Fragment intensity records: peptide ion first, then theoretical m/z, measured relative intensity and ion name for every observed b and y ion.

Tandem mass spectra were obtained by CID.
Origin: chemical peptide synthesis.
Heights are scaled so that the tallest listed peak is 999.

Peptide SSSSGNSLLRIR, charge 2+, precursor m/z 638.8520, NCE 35
	[262.103] 73 = b3
	[288.203] 349 = y2
	[349.135] 68 = b4
	[379.256] 141 = y6(2+)
	[406.157] 36 = b5
	[436.277] 81 = y7(2+)
	[444.304] 230 = y3
	[464.788] 350 = y8(2+)
	[495.254] 115 = b10(2+)
	[508.304] 470 = y9(2+)
	[520.200] 75 = b6
	[551.796] 633 = b11(2+)
	[551.820] 633 = y10(2+)
	[557.388] 240 = y4
	[595.336] 255 = y11(2+)
	[607.232] 970 = b7
	[670.472] 184 = y5
	[720.316] 64 = b8
	[757.504] 186 = y6
	[833.400] 109 = b9
	[871.547] 188 = y7
	[928.569] 171 = y8
	[989.501] 637 = b10
	[1015.601] 112 = y9
	[1102.585] 999 = b11
	[1102.633] 999 = y10
	[1189.665] 7 = y11

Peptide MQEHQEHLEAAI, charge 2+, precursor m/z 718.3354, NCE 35
	[203.139] 1 = y2
	[260.106] 9 = b2
	[274.176] 4 = y3
	[327.184] 1 = y6(2+)
	[389.149] 10 = b3
	[392.158] 4 = b6(2+)
	[403.219] 15 = y4
	[455.735] 3 = y8(2+)
	[460.688] 9 = b7(2+)
	[516.303] 13 = y5
	[517.230] 48 = b8(2+)
	[524.265] 8 = y9(2+)
	[526.208] 15 = b4
	[581.751] 258 = b9(2+)
	[588.786] 30 = y10(2+)
	[652.788] 999 = b11(2+)
	[652.815] 999 = y11(2+)
	[653.362] 999 = y6
	[654.266] 37 = b5
	[782.404] 8 = y7
	[783.309] 26 = b6
	[910.463] 13 = y8
	[920.368] 38 = b7
	[1033.452] 56 = b8
	[1047.522] 16 = y9
	[1162.495] 29 = b9
	[1176.564] 17 = y10
	[1233.532] 6 = b10
	[1304.569] 2 = b11
	[1304.623] 2 = y11

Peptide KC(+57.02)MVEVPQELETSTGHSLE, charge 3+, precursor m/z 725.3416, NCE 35
	[243.121] 4 = y4(2+)
	[260.125] 3 = b4(2+)
	[261.145] 10 = y2
	[289.133] 1 = b2
	[322.156] 3 = y6(2+)
	[348.177] 5 = y3
	[374.180] 9 = b6(2+)
	[416.196] 4 = y8(2+)
	[420.173] 3 = b3
	[480.717] 7 = y9(2+)
	[485.235] 12 = y4
	[486.736] 13 = b8(2+)
	[519.242] 20 = b4
	[537.259] 24 = y10(2+)
	[542.257] 79 = y5
	[551.257] 33 = b9(2+)
	[601.780] 15 = y11(2+)
	[607.799] 93 = b10(2+)
	[643.305] 86 = y6
	[648.284] 30 = b5
	[672.320] 99 = b11(2+)
	[714.336] 83 = y13(2+)
	[730.337] 5 = y7
	[747.353] 152 = b6
	[763.870] 13 = y14(2+)
	[766.360] 62 = b13(2+)
	[816.884] 67 = b14(2+)
	[828.392] 8 = y15(2+)
	[831.384] 66 = y8
	[844.406] 6 = b7
	[845.395] 30 = b15(2+)
	[877.926] 4 = y16(2+)
	[913.924] 57 = b16(2+)
	[943.446] 13 = y17(2+)
	[957.440] 175 = b17(2+)
	[960.427] 52 = y9
	[972.464] 17 = b8
	[1013.982] 999 = b18(2+)
	[1073.511] 8 = y10
	[1101.507] 19 = b9
	[1202.554] 12 = y11
	[1214.591] 12 = b10
	[1343.633] 1 = b11
	[1427.665] 1 = y13

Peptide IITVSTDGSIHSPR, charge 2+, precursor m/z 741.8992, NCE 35
	[227.175] 33 = b2
	[272.172] 104 = y2
	[328.223] 101 = b3
	[359.204] 297 = y3
	[377.204] 16 = y7(2+)
	[427.292] 83 = b4
	[485.241] 21 = y9(2+)
	[496.263] 317 = y4
	[514.324] 55 = b5
	[528.757] 202 = y10(2+)
	[578.291] 175 = y11(2+)
	[606.317] 20 = b12(2+)
	[609.347] 158 = y5
	[615.371] 11 = b6
	[628.815] 999 = y12(2+)
	[685.357] 235 = y13(2+)
	[696.379] 175 = y6
	[730.398] 278 = b7
	[753.400] 725 = y7
	[787.420] 17 = b8
	[868.427] 276 = y8
	[874.452] 31 = b9
	[969.475] 419 = y9
	[987.536] 20 = b10
	[1056.507] 921 = y10
	[1124.595] 375 = b11
	[1155.575] 166 = y11
	[1211.627] 203 = b12
	[1256.623] 297 = y12
	[1308.679] 8 = b13

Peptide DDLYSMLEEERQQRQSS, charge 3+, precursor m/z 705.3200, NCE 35
	[231.061] 24 = b2
	[239.124] 1 = y4(2+)
	[303.154] 3 = y5(2+)
	[321.140] 3 = y3
	[344.145] 119 = b3
	[367.183] 2 = y6(2+)
	[445.234] 26 = y7(2+)
	[477.242] 14 = y4
	[507.209] 70 = b4
	[509.755] 30 = y8(2+)
	[574.276] 60 = y9(2+)
	[594.241] 64 = b5
	[605.300] 14 = y5
	[638.797] 76 = y10(2+)
	[691.301] 21 = b11(2+)
	[695.339] 135 = y11(2+)
	[725.281] 17 = b6
	[733.359] 16 = y6
	[755.330] 8 = b12(2+)
	[760.860] 167 = y12(2+)
	[804.376] 988 = y13(2+)
	[819.359] 24 = b13(2+)
	[838.365] 25 = b7
	[885.907] 999 = y14(2+)
	[897.410] 24 = b14(2+)
	[942.449] 358 = y15(2+)
	[961.439] 56 = b15(2+)
	[967.408] 16 = b8
	[999.963] 4 = y16(2+)
	[1004.955] 84 = b16(2+)
	[1018.502] 2 = y8
	[1096.450] 5 = b9
	[1147.545] 1 = y9
	[1225.493] 6 = b10
	[1276.588] 1 = y10
	[1381.594] 1 = b11
	[1389.672] 1 = y11
	[1509.653] 1 = b12